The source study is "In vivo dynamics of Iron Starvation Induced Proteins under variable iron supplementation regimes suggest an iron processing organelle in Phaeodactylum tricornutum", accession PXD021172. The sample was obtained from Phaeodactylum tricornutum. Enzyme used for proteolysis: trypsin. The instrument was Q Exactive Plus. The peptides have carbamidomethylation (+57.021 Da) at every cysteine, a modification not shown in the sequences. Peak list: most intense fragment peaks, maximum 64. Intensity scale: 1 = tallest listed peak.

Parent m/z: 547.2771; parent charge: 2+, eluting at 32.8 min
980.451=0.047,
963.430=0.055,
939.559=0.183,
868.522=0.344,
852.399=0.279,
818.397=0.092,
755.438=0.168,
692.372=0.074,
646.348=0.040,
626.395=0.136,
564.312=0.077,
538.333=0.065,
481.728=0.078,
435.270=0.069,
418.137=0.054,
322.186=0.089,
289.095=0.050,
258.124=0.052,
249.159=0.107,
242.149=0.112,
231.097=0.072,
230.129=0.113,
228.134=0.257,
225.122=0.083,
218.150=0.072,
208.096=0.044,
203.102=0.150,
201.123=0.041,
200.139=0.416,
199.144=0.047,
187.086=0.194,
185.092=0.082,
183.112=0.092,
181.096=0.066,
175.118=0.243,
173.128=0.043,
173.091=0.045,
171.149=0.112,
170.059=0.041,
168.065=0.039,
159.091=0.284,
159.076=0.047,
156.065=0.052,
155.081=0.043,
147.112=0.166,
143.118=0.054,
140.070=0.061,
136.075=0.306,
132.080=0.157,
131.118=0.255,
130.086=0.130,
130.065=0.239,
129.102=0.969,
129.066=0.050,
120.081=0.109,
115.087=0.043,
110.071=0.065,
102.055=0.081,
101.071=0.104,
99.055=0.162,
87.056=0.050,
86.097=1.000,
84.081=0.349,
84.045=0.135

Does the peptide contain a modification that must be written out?
No, none.

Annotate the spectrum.
175.118 -> y1, 322.186 -> y2, 435.270 -> y3, 564.312 -> y4, 692.372 -> y5, 852.399 -> y6, 980.451 -> y7, 242.149 -> b2, 963.430 -> y7-NH3, 481.728 -> y7-H2O²⁺, 225.122 -> b2-NH3, 418.137 -> int CQE, 84.045 -> imm. E-H2O, 86.097 -> imm. L/I, 101.071 -> imm. Q, 102.055 -> imm. E, 120.081 -> imm. F

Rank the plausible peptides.
LQCQEIFR
Assignment confidence: 99%

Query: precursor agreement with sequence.
+0.9 ppm, based on a calculated m/z of 547.2766.

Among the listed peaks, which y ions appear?
y1, y2, y3, y4, y5, y6 and y7.